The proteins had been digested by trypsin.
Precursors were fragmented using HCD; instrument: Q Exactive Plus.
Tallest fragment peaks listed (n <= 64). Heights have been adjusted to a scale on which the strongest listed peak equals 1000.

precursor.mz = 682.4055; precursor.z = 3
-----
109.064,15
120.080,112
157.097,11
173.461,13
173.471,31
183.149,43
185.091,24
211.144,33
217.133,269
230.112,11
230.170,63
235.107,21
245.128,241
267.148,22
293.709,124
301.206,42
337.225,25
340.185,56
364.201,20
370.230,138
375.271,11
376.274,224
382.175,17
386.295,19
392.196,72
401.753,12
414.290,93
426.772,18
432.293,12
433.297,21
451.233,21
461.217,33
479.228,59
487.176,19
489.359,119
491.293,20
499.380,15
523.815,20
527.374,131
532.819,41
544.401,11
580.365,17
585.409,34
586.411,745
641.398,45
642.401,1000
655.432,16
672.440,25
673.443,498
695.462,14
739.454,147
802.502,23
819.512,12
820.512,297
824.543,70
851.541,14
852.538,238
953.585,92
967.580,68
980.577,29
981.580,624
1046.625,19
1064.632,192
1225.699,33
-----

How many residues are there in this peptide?
The peptide is 14 residues long.

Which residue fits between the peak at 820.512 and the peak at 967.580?
Spacing 147.068 -> phenylalanine (F), residue mass 147.068.

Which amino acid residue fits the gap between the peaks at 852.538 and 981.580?
The gap is 129.042, which matches glutamate (E), residue mass 129.043.

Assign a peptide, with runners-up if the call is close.
[+229.1629]-ALLDPLEPFFSPLK[+229.1629]
Est. probability: 0.99

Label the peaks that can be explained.
376.274 y1
489.359 y2
586.411 y3
293.709 y3(2+)
673.443 y4
337.225 y4(2+)
820.512 y5
967.580 y6
1064.632 y7
532.819 y7(2+)
301.206 b1
414.290 b2
527.374 b3
642.401 b4
739.454 b5
852.538 b6
981.580 b7
1225.699 b9
655.432 y4-18
802.502 y5-18
401.753 y5-18(2+)
1046.625 y7-18
523.815 y7-18(2+)
386.295 a2
499.380 a3
824.543 a6
953.585 a7
157.097 SP-28 internal
183.149 PL-28 internal
185.091 SP internal
211.144 PL internal
217.133 PF-28 internal
235.107 FS internal
245.128 PF internal
340.185 PLE internal
382.175 FFS internal
392.196 PFF internal
479.228 PFFS internal
120.080 imm(F)
230.170 intact tag

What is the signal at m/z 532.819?
The signal at m/z 532.819 corresponds to y7(2+), namely the last 7 residues (PFFSPLK), charge 2+.